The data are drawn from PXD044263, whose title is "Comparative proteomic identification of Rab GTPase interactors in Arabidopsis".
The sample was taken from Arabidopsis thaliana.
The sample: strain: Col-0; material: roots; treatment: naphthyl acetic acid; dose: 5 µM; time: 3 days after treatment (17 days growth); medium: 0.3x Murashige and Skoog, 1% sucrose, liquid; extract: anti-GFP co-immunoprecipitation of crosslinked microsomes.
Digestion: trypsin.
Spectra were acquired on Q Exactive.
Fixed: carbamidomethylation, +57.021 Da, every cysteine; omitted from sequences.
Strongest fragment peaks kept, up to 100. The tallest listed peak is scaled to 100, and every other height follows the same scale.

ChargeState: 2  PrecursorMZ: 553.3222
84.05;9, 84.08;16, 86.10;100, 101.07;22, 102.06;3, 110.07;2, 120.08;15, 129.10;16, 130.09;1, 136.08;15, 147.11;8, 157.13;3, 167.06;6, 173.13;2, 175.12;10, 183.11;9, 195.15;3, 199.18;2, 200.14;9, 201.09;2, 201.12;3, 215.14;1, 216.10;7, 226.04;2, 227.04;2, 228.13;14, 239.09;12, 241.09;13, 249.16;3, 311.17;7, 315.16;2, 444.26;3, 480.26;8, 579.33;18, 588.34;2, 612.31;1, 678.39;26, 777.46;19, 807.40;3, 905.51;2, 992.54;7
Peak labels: 175.12 (y1 +R), 480.26 (y4 +ASF), 579.33 (y5 +V), 678.39 (y6 +V), 777.46 (y7 +V), 905.51 (y8 +Q), 992.54 (y9 +S), 201.12 (b2 +IS), 444.26 (y8-H2O^2), 183.11 (b2-H2O), 311.17 (b3-H2O), 173.13 (a2), 200.14 (int. QV-CO), 216.10 (int. SQ), 228.13 (int. QV), 315.16 (int. SQV), 84.05 (immonium Q-NH3), 86.10 (immonium L/I), 101.07 (immonium Q), 120.08 (immonium F)
Possible identities:
- ISQVVVASFR, 99%
Molecular formula: C50H84N14O14
Mass error: +0.6 ppm
Cleavages seen: 7 of 9
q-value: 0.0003
Neutral mass: 1104.630 Da